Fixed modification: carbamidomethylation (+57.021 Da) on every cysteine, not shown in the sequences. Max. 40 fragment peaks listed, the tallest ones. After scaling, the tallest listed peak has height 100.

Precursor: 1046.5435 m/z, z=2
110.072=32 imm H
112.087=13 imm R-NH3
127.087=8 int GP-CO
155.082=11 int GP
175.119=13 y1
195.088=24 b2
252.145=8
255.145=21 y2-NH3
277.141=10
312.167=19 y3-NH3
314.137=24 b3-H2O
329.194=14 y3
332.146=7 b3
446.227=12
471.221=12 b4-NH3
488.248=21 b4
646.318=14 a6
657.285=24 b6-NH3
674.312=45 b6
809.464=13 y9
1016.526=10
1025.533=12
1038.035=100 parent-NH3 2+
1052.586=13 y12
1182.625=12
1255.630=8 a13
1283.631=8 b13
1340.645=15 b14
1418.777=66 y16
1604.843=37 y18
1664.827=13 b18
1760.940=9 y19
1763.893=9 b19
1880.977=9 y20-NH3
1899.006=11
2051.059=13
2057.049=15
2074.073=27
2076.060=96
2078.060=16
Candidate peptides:
1. HGHRGEP[Oxidation]GPVGSVGPVGAVGPR [very weak, 35%]

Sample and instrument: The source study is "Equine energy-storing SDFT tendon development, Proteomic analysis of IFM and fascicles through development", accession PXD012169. The analysed material came from Equus caballus. The sample: material: superficial digital flexor tendon fascicles. Protein digestion was performed with trypsin. MS used: Q Exactive.